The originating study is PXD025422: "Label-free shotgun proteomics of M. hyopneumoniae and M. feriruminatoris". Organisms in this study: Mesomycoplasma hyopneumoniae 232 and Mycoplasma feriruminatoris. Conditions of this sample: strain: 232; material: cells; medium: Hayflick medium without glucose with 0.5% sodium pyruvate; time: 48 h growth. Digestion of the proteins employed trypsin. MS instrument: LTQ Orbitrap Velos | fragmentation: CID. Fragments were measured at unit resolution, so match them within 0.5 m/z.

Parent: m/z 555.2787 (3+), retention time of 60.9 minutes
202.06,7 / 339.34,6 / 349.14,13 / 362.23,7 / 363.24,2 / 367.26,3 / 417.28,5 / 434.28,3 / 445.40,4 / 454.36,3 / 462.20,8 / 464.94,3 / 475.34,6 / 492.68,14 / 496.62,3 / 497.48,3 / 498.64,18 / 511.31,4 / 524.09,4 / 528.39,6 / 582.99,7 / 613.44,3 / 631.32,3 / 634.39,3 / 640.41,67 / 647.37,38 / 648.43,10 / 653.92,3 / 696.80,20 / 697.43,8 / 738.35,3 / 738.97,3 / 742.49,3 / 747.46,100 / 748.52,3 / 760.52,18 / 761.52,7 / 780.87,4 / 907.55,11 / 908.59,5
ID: GITIN[+0.9840]TAHIEYSTDK
Confidence: strong, 95%
Other contenders: none
Formula: C72H114N18O27 | Calculated monoisotopic mass: 1662.8101 Da | Precursor mass error: +2.5 ppm | Explained intensity: 55% | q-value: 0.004 | Protein's organism: Mesomycoplasma hyopneumoniae
Explained peaks: 613.44 = y5, 742.49 = y6, 582.99 = y10++, 640.41 = y11++, 696.80 = y12++, 747.46 = y13++, 498.64 = y13+++, 462.20 = b9++, 492.68 = y13-H2O+++, 367.26 = b4-H2O